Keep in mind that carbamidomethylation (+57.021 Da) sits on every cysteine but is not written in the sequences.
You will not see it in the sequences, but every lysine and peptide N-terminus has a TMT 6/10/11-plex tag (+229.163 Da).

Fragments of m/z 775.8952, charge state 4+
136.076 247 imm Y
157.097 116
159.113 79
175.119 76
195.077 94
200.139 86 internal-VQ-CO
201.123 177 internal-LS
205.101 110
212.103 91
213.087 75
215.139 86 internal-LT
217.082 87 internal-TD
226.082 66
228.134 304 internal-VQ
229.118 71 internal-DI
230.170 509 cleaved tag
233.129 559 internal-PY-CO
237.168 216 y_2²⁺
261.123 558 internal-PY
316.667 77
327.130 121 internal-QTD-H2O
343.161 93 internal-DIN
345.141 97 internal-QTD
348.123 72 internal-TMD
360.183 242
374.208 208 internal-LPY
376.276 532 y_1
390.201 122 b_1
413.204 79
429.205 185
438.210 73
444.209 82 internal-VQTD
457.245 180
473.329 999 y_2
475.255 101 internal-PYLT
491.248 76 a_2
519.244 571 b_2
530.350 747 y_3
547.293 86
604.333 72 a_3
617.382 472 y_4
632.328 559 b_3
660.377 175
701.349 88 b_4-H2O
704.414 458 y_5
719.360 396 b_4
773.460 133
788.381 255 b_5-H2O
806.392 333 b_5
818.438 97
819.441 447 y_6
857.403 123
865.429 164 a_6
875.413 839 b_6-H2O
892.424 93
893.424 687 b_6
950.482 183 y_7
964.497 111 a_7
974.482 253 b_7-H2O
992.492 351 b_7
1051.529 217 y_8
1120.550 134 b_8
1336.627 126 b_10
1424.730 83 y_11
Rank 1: CELSSSVQTDINLPYLTMDSSGPK
Assignment confidence: 99%
Elemental formula: C127[13C]8H220N30[15N]2O46S2
Precursor error: +0.2 ppm
Explained intensity: 85%
Backbone bonds with an ion: 18 of 23
Order taken from the database: T9-D10, I11-L13, P14-L16

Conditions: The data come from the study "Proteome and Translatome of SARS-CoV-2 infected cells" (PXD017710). The sample derives from Homo sapiens. Cleaved with trypsin. Note that the data were acquired on Q Exactive HF with HCD fragmentation.